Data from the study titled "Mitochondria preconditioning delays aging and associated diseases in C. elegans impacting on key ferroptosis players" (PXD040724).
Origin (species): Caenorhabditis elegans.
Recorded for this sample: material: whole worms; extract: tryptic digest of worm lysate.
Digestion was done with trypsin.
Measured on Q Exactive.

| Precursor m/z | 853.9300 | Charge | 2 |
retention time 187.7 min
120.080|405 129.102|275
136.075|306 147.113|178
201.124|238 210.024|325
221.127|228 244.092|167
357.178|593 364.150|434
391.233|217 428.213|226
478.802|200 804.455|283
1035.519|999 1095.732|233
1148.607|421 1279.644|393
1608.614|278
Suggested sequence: DLQAMLC(cam)ATLQSVTR
Estimated probability: 90%
Formula: C70H123N21O24S2 | Mass error: -2.2 ppm | Species: Caenorhabditis elegans | Residues whose order the peaks leave open: D1-Q3, C7-A8, T9-R15
Fragment matches:
- a2, 201.124
- b3, 357.178
- b4, 428.213
- y7, 804.455
- y9, 1035.519
- y10, 1148.607
- y11, 1279.644